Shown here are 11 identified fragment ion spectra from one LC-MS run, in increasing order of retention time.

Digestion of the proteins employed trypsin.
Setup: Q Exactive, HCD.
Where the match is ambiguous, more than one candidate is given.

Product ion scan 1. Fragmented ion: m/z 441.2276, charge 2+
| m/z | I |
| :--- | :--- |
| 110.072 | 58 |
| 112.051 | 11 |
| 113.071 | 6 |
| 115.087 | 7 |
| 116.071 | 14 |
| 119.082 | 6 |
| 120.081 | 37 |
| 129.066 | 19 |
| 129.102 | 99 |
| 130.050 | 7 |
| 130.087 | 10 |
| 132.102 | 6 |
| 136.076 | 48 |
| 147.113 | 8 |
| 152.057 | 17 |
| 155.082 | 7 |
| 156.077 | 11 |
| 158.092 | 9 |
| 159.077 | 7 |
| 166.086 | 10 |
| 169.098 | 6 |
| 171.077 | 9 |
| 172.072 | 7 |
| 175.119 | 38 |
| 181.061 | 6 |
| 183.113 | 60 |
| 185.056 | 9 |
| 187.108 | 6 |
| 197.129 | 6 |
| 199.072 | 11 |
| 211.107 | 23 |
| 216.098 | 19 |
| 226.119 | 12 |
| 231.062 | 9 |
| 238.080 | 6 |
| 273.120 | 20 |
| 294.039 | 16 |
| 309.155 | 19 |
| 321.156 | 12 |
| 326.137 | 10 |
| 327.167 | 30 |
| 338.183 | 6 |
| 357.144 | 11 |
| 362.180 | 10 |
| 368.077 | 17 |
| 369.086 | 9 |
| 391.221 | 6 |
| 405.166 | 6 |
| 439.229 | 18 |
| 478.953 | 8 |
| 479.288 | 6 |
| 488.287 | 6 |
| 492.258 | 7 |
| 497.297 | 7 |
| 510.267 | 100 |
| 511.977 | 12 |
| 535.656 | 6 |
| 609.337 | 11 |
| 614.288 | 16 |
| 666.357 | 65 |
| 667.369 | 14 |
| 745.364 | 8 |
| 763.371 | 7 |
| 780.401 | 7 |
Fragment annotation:
- y1, 175.119
- y2, 338.183
- y3, 439.229
- y4, 510.267
- y5, 609.337
- y6, 666.357
- y7, 780.401
- b2, 216.098
- b3, 273.120
- y1-NH3, 158.092
- y2-NH3, 321.156
- y4-H2O, 492.258
- y7-NH3, 763.371
- b2-NH3, 199.072
- imm(Y), 136.076
Rank 1: TNGVATYR
Match probability: 0.99
Calculated monoisotopic mass: 880.4403 Da
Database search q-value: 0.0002
Stretches of unproven order: none

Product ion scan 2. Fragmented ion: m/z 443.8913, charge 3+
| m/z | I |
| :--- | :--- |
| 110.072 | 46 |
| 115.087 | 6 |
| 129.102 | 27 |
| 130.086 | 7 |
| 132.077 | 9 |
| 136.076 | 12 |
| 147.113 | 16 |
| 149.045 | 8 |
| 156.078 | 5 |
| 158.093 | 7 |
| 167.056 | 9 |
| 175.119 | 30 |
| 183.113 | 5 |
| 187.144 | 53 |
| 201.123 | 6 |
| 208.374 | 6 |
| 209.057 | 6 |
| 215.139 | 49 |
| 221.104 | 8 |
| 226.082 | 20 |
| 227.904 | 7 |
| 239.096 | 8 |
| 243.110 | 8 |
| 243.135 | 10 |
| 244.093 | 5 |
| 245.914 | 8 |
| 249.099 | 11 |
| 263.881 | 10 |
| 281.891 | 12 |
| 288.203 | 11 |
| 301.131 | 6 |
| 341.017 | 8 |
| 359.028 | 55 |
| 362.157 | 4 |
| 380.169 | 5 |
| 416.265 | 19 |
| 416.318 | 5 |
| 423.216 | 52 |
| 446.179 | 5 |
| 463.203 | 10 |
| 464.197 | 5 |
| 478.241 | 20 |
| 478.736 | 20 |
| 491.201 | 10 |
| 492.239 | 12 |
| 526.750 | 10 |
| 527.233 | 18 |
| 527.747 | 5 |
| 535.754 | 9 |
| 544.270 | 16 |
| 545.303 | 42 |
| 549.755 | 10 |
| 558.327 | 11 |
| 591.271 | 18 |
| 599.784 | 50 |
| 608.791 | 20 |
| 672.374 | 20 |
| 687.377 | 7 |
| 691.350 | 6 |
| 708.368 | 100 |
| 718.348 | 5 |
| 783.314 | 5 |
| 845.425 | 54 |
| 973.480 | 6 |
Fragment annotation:
- y1, 175.119
- y2, 288.203
- y3, 416.265
- y4, 545.303
- y5, 708.368
- y6, 845.425
- y6++, 423.216
- y7, 973.480
- y8++, 544.270
- y9++, 608.791
- b2, 243.135
- y1-NH3, 158.093
- y5-NH3, 691.350
- y7-H2O++, 478.241
- y7-NH3++, 478.736
- y8-NH3++, 535.754
- y9-H2O++, 599.784
- a2, 215.139
- int(EN-H2O), 226.082
- int(NQ), 243.110
- int(EN), 244.093
- int(HY), 301.131
- int(NQH), 380.169
- imm(H), 110.072
- imm(Y), 136.076
Rank 1: IENQHYEQIR
Match probability: 0.99
Calculated monoisotopic mass: 1328.6473 Da
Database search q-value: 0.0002
Stretches of unproven order: none

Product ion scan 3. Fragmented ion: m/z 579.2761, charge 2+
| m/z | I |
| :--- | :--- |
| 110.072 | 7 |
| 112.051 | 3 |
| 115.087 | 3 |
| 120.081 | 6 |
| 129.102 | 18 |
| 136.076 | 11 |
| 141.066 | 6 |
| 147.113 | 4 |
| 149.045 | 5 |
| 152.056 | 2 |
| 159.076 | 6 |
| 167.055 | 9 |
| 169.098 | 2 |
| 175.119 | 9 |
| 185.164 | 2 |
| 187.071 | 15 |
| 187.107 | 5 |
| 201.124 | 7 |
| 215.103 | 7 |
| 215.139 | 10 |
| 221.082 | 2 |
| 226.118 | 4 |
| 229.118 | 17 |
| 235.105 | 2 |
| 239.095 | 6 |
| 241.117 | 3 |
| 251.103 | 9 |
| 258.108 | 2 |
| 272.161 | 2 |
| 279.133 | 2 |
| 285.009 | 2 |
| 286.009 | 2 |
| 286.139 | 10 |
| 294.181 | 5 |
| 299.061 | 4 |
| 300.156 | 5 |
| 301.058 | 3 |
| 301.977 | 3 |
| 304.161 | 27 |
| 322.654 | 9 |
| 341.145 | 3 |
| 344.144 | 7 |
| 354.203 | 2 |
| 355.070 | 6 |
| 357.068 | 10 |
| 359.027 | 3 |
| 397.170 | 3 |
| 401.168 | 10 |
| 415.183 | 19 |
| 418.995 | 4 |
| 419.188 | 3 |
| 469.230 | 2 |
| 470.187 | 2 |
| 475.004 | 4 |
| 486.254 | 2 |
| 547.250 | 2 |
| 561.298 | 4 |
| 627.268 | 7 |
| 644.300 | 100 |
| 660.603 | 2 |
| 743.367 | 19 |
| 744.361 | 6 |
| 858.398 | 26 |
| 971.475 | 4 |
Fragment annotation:
- y1, 175.119
- y2, 304.161
- y3, 419.188
- y4, 547.250
- y5, 644.300
- y5++, 322.654
- y6, 743.367
- y7, 858.398
- y8, 971.475
- b2, 187.071
- b3, 300.156
- b4, 415.183
- y5-NH3, 627.268
- b4-H2O, 397.170
- a2, 159.076
- a3, 272.161
- int(DV-CO), 187.107
- int(DI-CO), 201.124
- int(DV), 215.103
- int(PQ), 226.118
- int(DI), 229.118
- int(PQD), 341.145
- int(DID), 344.144
- int(PQDE), 470.187
Rank 1: ADIDVPQDER
Match probability: 0.99
Calculated monoisotopic mass: 1156.5360 Da
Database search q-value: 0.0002
Stretches of unproven order: A1-D2

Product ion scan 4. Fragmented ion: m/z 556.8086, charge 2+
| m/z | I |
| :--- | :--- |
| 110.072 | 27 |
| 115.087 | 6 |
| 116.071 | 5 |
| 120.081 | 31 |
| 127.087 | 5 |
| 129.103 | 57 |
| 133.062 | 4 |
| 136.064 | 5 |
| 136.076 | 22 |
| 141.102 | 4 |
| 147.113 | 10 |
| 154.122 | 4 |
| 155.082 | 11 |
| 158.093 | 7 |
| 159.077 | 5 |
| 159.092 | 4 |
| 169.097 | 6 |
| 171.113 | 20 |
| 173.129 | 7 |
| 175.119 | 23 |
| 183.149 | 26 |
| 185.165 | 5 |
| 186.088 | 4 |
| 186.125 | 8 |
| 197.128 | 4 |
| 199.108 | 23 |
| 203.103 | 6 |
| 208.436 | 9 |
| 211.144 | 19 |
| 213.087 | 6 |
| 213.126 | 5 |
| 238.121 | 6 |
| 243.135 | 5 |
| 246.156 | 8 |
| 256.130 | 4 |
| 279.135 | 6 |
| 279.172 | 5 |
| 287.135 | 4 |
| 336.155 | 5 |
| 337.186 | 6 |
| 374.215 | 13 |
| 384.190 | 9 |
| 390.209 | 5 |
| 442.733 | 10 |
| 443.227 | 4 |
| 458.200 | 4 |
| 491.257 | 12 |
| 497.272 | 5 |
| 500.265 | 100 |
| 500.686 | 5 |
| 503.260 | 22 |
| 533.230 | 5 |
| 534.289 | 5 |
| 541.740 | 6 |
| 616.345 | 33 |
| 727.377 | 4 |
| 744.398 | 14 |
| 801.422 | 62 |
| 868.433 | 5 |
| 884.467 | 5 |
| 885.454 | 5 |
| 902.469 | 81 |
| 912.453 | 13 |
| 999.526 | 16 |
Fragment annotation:
- y1, 175.119
- y2, 246.156
- y3, 374.215
- y4, 503.260
- y5, 616.345
- y6, 744.398
- y7, 801.422
- y8, 902.469
- y9, 999.526
- y9++, 500.265
- b2, 211.144
- b5, 497.272
- y1-NH3, 158.093
- y6-NH3, 727.377
- y8-H2O, 884.467
- y8-H2O++, 442.733
- y8-NH3++, 443.227
- y9-H2O++, 491.257
- a2, 183.149
- int(TG), 159.077
- int(PT-CO), 171.113
- int(GQ), 186.088
- int(PT), 199.108
- int(PTG-H2O), 238.121
- int(LE), 243.135
- int(PTG), 256.130
- int(TGQ), 287.135
- int(PTGQ), 384.190
Rank 1: LPTGQLEQAR
Match probability: 0.99
Calculated monoisotopic mass: 1111.5986 Da
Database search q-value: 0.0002
Stretches of unproven order: none

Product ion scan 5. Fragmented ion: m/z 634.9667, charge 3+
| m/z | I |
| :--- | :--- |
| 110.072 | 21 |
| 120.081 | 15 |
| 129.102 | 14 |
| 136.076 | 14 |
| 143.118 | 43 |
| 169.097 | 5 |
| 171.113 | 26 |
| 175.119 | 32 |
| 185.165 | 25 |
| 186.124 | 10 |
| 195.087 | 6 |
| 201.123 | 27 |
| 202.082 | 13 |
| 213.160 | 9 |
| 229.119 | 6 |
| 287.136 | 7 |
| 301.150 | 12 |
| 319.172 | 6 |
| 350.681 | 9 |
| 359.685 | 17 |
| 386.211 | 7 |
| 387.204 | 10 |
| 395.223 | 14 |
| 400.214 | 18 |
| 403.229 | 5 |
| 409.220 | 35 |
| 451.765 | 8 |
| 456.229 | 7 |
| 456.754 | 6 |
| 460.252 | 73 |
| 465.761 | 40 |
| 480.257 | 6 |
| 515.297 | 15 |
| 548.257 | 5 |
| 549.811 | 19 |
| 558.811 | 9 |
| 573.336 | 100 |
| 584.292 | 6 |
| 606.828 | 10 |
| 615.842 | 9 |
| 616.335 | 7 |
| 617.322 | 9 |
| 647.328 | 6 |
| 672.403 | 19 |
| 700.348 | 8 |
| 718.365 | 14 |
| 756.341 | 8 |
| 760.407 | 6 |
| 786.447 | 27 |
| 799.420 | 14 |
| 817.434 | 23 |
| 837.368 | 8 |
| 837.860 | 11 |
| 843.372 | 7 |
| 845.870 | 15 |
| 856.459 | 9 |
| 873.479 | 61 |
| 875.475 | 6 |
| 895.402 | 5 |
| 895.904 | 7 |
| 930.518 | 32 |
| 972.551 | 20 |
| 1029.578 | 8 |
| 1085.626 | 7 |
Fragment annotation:
- y1, 175.119
- y3, 319.172
- y4, 456.229
- y5, 584.292
- y7, 756.341
- y8, 843.372
- b2, 229.119
- a2, 201.123
- imm(H), 110.072
- imm(F), 120.081
- imm(Y), 136.076
Rank 1: DIYGHVVEFSGDQHGSR
Match probability: 0.90
Calculated monoisotopic mass: 1901.8656 Da
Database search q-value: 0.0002
Stretches of unproven order: D1-I2, Y3-F9, G11-D12, G15-S16
Likely interfering peptide: AVTAHHTVLVSNVIGVER/3 at m/z 634.69, with b2 171.113, y3 403.229, y4 460.252, b5 480.257, y5 573.336, y6 672.403, b7 718.365, y7 786.447, b8 817.434, y8 873.479, b9 930.518, y9 972.551, y10 1085.626

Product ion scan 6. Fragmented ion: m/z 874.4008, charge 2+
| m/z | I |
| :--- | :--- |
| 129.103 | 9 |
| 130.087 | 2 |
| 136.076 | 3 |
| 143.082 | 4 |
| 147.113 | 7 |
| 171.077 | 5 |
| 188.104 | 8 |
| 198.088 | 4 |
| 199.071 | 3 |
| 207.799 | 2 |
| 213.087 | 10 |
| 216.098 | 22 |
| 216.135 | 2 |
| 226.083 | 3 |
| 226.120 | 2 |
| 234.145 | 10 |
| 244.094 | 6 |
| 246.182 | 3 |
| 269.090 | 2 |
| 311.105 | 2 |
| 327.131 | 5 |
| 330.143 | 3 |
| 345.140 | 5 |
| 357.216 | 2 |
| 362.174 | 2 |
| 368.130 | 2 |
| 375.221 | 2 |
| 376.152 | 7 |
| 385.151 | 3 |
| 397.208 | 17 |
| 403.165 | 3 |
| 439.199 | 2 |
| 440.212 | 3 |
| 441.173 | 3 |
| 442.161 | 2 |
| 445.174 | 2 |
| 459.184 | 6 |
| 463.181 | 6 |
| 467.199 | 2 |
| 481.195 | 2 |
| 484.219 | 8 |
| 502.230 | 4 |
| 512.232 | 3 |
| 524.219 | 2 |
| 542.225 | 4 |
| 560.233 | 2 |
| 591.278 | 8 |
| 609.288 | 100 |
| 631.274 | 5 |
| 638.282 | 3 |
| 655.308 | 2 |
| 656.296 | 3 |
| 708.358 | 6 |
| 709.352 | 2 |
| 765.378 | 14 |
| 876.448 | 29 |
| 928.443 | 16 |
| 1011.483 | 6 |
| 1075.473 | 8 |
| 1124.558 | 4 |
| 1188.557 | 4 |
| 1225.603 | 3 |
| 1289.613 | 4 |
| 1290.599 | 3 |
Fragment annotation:
- y1, 147.113
- y2, 234.145
- y3, 397.208
- y4, 512.232
- y5, 609.288
- y6, 708.358
- y7, 765.378
- y8, 928.443
- y9, 1075.473
- y10, 1188.557
- y11, 1289.613
- b2, 216.098
- b3, 330.143
- b4, 459.184
- b5, 560.233
- y1-H2O, 129.103
- y1-NH3, 130.087
- y2-H2O, 216.135
- y5-H2O, 591.278
- y9-CH4SO, 1011.483
- y10-CH4SO, 1124.558
- y11-CH4SO, 1225.603
- b2-H2O, 198.088
- b2-NH3, 199.071
- b4-H2O, 441.173
- b4-NH3, 442.161
- b5-H2O, 542.225
- b6-H2O, 655.308
- b6-NH3, 656.296
- a2, 188.104
- int(PD), 213.087
- int(NE-H2O), 226.083
- int(NE), 244.094
- int(M(ox)Y), 311.105
- int(TNE-H2O), 327.131
- int(TNE), 345.140
- int(TLM(ox)), 362.174
- int(M(ox)YG), 368.130
- int(PDY), 376.152
- int(PDYS), 463.181
- int(M(ox)YGV), 467.199
- imm(Y), 136.076
Rank 1: NTNETLM(ox)YGVPDYSK
Match probability: 0.95
Alternative assignments: NTDQTLM(ox)YGVPDYSK, 0.05
Another sequence also explains some of the peaks.
Calculated monoisotopic mass: 1746.7771 Da
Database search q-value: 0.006
Stretches of unproven order: N1-T2

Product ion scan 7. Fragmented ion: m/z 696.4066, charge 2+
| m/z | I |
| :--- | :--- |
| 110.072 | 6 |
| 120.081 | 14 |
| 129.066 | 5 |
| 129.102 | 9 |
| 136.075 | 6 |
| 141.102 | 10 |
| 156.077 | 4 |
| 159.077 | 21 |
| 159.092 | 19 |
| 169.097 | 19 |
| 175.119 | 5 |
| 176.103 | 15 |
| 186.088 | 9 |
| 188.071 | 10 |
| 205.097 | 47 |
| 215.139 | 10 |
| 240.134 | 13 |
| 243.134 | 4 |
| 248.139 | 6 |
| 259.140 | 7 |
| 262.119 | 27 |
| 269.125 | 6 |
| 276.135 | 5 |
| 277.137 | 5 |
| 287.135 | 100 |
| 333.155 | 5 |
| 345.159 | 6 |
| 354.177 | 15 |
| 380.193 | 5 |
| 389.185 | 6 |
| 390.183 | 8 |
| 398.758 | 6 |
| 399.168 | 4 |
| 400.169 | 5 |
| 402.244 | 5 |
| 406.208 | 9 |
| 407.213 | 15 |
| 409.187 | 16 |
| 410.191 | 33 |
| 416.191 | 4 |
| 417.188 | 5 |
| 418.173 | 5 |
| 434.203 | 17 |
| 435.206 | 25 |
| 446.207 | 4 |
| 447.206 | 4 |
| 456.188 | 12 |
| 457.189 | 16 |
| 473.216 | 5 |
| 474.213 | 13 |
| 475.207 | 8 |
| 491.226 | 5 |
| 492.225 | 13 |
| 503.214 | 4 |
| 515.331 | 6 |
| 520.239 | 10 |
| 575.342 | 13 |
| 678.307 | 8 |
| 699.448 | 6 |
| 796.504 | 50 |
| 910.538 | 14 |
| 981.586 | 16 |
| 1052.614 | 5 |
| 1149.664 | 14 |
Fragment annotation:
- y1, 175.119
- y4, 402.244
- y5, 515.331
- y7, 699.448
- y8, 796.504
- y8++, 398.758
- y9, 910.538
- y10, 981.586
- y11, 1052.614
- y12, 1149.664
- y12++, 575.342
- b2, 243.134
- a2, 215.139
Rank 1: LEPAANPALIGAVR
Match probability: 0.99
Calculated monoisotopic mass: 1390.7932 Da
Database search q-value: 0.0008
Stretches of unproven order: L1-E2, A8-L9, G11-V13

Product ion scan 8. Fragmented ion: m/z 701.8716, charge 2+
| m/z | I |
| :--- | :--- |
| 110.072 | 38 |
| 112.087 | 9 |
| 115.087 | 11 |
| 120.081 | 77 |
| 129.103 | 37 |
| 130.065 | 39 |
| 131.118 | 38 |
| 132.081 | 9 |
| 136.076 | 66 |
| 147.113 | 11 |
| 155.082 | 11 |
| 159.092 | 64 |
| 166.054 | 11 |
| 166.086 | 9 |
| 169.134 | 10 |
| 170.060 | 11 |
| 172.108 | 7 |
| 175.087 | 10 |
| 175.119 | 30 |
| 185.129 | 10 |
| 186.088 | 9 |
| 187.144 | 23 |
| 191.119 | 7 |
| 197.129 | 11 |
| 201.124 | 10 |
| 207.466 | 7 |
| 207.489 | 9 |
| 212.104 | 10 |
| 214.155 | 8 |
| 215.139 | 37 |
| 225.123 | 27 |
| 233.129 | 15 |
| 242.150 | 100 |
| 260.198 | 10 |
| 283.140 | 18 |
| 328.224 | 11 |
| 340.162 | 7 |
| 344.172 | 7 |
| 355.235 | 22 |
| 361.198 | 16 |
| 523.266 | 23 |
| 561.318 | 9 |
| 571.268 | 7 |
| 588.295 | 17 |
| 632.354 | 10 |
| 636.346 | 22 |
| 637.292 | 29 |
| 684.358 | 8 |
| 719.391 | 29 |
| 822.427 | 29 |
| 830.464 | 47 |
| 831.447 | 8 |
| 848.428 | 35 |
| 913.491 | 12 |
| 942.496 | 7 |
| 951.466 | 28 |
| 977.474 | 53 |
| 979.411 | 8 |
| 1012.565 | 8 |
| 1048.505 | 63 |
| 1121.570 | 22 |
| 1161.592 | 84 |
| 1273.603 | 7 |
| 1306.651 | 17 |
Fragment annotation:
- y1, 175.119
- y2, 361.198
- y4, 561.318
- y5, 632.354
- y6, 719.391
- y7, 848.428
- y8, 977.474
- y9, 1048.505
- y10, 1161.592
- b2, 242.150
- b3, 355.235
- b6, 684.358
- y2-NH3, 344.172
- b2-NH3, 225.123
- a2, 214.155
- imm(R-NH3), 112.087
- imm(W), 159.092
Rank 1: LQLAEESATVWR
Match probability: 0.99
Calculated monoisotopic mass: 1401.7252 Da
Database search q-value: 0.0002
Stretches of unproven order: L1-Q2, T9-V10

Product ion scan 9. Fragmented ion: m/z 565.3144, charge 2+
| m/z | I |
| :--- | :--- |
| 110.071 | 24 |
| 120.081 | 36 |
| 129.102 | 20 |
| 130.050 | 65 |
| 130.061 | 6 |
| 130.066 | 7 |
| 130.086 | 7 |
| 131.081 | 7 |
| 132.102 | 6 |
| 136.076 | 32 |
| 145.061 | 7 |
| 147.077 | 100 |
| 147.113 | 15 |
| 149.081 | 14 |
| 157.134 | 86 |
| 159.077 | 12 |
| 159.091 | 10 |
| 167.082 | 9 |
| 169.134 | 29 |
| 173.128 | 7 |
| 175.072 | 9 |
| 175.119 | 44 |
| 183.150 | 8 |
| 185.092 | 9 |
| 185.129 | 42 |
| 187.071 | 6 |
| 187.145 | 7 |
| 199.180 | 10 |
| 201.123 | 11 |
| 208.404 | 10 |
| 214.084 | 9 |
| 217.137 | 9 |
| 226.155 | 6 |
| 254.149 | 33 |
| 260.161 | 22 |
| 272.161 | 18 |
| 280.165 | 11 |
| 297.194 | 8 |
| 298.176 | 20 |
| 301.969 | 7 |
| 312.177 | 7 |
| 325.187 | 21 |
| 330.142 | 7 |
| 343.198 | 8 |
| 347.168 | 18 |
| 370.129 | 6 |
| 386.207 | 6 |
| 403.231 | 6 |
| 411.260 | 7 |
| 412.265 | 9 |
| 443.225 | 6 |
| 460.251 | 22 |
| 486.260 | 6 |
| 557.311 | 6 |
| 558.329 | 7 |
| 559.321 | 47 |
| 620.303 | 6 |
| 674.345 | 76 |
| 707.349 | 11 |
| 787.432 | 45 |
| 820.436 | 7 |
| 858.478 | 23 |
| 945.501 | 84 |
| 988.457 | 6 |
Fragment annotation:
- y1, 175.119
- y3, 347.168
- y4, 460.251
- y5, 559.321
- y5++, 280.165
- y6, 674.345
- y7, 787.432
- y9, 945.501
- b2, 185.129
- b3, 272.161
- b4, 343.198
- y3-NH3, 330.142
- y4-NH3, 443.225
- b3-H2O, 254.149
- b4-H2O, 325.187
- a2, 157.134
- int(SA-CO), 131.081
- int(SA), 159.077
- int(LS-CO), 173.128
- int(LS), 201.123
Rank 1: ALSAIDVIGDR
Match probability: 0.99
Calculated monoisotopic mass: 1128.6139 Da
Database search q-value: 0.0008
Stretches of unproven order: A1-L2, G9-D10

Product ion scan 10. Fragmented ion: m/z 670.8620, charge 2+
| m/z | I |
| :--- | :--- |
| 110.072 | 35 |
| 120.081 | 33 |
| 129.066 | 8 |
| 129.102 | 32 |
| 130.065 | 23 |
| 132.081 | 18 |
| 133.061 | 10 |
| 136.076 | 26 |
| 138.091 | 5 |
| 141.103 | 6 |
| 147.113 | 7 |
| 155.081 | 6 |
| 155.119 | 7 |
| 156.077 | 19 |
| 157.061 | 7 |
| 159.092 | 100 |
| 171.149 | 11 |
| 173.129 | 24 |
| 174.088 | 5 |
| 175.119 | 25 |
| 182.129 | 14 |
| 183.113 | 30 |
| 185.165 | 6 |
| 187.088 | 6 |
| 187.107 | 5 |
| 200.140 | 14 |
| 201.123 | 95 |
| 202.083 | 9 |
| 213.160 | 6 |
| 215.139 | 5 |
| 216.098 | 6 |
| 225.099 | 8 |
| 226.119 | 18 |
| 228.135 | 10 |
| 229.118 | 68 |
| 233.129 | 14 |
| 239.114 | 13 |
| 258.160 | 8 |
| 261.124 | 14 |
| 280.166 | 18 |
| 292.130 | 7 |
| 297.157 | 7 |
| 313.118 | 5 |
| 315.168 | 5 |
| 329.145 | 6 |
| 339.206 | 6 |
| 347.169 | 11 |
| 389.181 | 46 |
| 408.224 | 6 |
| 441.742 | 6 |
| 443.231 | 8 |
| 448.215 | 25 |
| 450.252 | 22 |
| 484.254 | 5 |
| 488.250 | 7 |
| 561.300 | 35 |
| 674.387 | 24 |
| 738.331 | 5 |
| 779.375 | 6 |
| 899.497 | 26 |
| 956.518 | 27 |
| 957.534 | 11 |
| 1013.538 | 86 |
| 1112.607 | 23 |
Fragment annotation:
- y1, 175.119
- y3, 347.169
- y4, 448.215
- y5, 561.300
- y6, 674.387
- y8, 899.497
- y8++, 450.252
- y9, 956.518
- y10, 1013.538
- y11, 1112.607
- b2, 229.118
- y8-NH3++, 441.742
- a2, 201.123
- int(PQL), 339.206
Rank 1: DIVGGPQLLTGDR
Match probability: 0.99
Calculated monoisotopic mass: 1339.7096 Da
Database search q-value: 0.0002
Stretches of unproven order: D1-I2, P6-Q7, G11-D12

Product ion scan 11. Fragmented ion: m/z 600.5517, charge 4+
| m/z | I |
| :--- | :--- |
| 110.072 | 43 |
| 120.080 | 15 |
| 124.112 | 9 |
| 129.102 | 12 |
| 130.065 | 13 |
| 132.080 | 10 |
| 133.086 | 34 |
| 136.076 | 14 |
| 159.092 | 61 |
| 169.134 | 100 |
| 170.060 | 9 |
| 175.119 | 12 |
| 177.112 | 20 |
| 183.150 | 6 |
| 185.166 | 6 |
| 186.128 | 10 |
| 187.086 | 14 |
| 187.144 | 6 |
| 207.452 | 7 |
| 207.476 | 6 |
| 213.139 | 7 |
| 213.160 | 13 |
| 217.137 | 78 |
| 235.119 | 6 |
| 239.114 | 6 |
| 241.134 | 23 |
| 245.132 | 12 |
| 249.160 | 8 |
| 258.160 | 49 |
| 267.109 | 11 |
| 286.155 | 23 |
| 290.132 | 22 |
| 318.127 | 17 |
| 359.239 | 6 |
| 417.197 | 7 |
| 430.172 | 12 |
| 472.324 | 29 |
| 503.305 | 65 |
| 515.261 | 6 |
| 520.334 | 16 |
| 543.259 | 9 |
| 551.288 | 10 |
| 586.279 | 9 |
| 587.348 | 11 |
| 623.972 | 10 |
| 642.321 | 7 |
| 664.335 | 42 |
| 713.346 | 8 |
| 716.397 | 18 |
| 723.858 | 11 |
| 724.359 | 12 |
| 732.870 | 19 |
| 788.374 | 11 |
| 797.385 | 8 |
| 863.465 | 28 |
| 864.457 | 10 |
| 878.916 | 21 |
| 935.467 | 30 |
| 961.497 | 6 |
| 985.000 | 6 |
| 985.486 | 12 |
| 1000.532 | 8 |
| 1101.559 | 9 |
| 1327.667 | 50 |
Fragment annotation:
- y1, 175.119
- y3, 359.239
- y4, 472.324
- y5, 587.348
- y6, 716.397
- y7, 863.465
- y8, 1000.532
- y9, 1101.559
- y9++, 551.288
- y11, 1327.667
- y11++, 664.335
- y12++, 732.870
- y13++, 797.385
- y14++, 878.916
- y14+++, 586.279
- y15+++, 623.972
- y16++, 985.000
- b2, 245.132
- b7, 935.467
- y12-H2O++, 723.858
- y12-NH3++, 724.359
- y13-H2O++, 788.374
- a2, 217.137
- int(VL-CO), 185.166
- int(VL), 213.160
- int(HP), 235.119
- int(TH), 239.114
- int(WV-CO), 258.160
- int(EH), 267.109
- int(WV), 286.155
- int(MW-CO), 290.132
- int(MW), 318.127
- int(MWV), 417.197
- int(YEH), 430.172
- int(LYEH), 543.259
- imm(H), 110.072
- imm(F), 120.080
- imm(Y), 136.076
- imm(W), 159.092
Rank 1: IMWVLYEHPETHFEDLALR
Match probability: 0.99
Calculated monoisotopic mass: 2398.1780 Da
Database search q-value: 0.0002
Stretches of unproven order: I1-M2, P9-E10, A17-L18